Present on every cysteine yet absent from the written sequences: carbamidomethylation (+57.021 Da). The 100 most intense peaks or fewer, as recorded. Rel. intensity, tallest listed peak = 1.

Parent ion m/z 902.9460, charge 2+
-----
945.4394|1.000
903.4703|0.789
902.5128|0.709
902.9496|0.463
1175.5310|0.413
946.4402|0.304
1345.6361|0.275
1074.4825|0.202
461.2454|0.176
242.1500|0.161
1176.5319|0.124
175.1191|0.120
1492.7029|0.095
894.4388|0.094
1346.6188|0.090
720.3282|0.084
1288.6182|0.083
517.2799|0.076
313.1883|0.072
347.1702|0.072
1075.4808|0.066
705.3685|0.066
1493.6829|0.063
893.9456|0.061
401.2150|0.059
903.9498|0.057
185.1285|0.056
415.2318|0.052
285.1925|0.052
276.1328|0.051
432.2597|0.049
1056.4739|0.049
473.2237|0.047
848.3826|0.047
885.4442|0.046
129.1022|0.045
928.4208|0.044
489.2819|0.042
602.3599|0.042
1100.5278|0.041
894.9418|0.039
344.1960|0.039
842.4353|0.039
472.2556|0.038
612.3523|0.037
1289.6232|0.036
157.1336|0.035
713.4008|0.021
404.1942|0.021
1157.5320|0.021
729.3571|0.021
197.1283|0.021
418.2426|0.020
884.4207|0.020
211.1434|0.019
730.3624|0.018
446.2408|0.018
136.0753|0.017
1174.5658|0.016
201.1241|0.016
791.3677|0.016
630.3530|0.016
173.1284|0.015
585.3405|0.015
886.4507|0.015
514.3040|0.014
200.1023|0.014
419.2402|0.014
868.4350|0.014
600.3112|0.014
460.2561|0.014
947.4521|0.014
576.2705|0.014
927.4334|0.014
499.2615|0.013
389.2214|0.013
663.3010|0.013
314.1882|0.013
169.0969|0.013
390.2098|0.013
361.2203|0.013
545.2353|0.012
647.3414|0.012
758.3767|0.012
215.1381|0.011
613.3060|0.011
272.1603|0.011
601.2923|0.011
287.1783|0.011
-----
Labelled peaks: 175.1191 -> y1 | 390.2098 -> y4 | 461.2454 -> y5 | 576.2705 -> y6 | 663.3010 -> y7 | 720.3282 -> y8 | 791.3677 -> y9 | 848.3826 -> y10 | 945.4394 -> y11 | 473.2237 -> y11 2+ | 1074.4825 -> y12 | 1175.5310 -> y13 | 1288.6182 -> y14 | 1345.6361 -> y15 | 1492.7029 -> y16 | 185.1285 -> b2 | 242.1500 -> b3 | 313.1883 -> b4 | 460.2561 -> b5 | 517.2799 -> b6 | 927.4334 -> y11-H2O | 928.4208 -> y11-NH3 | 1056.4739 -> y12-H2O | 499.2615 -> b6-H2O | 612.3523 -> b7-H2O | 713.4008 -> b8-H2O | 842.4353 -> b9-H2O | 157.1336 -> a2 | 285.1925 -> a4 | 432.2597 -> a5 | 489.2819 -> a6 | 893.9456 -> prec-H2O 2+ | 894.4388 -> prec-NH3 2+ | 902.9496 -> prec 2+ | 197.1283 -> internal-LT-H2O | 215.1381 -> internal-LT | 272.1603 -> internal-GLT | 276.1328 -> internal-GAF | 389.2214 -> internal-LGAF | 314.1882 -> b4 M+1 | 894.9418 -> prec-NH3 2+ M+1 | 946.4402 -> y11 M+1 | 1075.4808 -> y12 M+1 | 1176.5319 -> y13 M+1 | 1289.6232 -> y14 M+1
Candidate: ALGAFGLTEPGAGSDAGGTR - firm
Modifications: none
Formula: C76H121N23O28
Mass error: +1.3 ppm
Explained intensity: 64%
Source protein: Acyl-CoA dehydrogenase (FRAAL3160, Q0RL01)
Location: 120-139
Residues the ladder does not order: A1-L2, G17-T19

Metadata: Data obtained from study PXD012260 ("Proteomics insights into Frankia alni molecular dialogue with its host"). The sample is from Frankia alni ACN14a. The sample: strain: ACN14a. Digested with trypsin. Tandem mass spectra were obtained on Q Exactive.